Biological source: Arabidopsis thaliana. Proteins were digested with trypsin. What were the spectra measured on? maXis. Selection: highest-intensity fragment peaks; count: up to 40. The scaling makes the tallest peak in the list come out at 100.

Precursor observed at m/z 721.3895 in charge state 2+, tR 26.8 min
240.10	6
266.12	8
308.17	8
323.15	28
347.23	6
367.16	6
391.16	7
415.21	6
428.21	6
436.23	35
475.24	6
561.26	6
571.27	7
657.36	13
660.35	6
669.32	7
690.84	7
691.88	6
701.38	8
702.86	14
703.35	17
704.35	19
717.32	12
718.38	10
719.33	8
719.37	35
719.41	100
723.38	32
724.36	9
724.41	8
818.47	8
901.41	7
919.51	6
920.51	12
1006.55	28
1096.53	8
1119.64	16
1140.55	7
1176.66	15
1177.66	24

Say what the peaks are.
719.41 -> y7; 818.47 -> y8 +V; 919.51 -> y9 +T; 1006.55 -> y10 +S; 1119.64 -> y11 +I; 1176.66 -> y12 +G; 657.36 -> y13^2+ +H; 266.12 -> b3 +GAH; 323.15 -> b4 +G; 436.23 -> b5 +I; 723.38 -> b8 +STV; 308.17 -> int. HGI

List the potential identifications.
GAHGISTVSSLSVAR
ID confidence: secure, 99%
Other possibilities: none found

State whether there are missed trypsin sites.
None present.

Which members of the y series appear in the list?
y7, y8, y9, y10, y11, y12 and y13.

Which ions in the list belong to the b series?
b3, b4, b5 and b8.

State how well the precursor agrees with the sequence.
Compared with the calculated m/z (721.3915), the error amounts to -2.8 ppm.